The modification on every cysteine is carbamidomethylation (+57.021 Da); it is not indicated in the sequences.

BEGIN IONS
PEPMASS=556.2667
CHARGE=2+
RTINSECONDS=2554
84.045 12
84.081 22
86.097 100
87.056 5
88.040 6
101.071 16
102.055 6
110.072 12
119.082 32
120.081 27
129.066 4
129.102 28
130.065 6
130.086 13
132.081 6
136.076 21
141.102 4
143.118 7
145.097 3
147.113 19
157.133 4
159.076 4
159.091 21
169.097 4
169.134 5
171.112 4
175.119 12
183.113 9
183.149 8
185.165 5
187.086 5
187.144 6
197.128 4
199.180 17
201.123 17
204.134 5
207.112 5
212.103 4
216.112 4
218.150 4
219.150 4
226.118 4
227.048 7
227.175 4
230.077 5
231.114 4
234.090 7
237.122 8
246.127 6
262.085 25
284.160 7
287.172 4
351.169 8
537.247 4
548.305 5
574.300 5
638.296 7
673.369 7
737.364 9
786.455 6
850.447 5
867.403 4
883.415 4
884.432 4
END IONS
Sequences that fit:
1. TCIVTWM(+15.99)GK: 0.99
Elemental formula: C48H78N12O14S2
Theoretical neutral mass: 1110.5202 Da
Error: -1.2 ppm
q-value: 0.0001
Protein's organism: Phaeocystis antarctica
Marked peaks: 86.10: imm. L/I, 129.10: y1-H2O, 262.09: b2, 84.08: imm. K-NH3, 159.09: imm. W, 147.11: y1, 130.09: y1-NH3, 737.36: y6, 351.17: y3, 638.30: y5, 234.09: a2, 673.37: y6-CH4SO, 786.46: y7-CH4SO, 850.45: y7, 574.30: y5-CH4SO, 204.13: y2, 287.17: y3-CH4SO, 537.25: y4

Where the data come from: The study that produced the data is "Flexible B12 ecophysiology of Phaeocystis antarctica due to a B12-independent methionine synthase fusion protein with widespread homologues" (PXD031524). This sample is of Phaeocystis antarctica origin. Digestion was done with trypsin. Spectrometer: Q Exactive.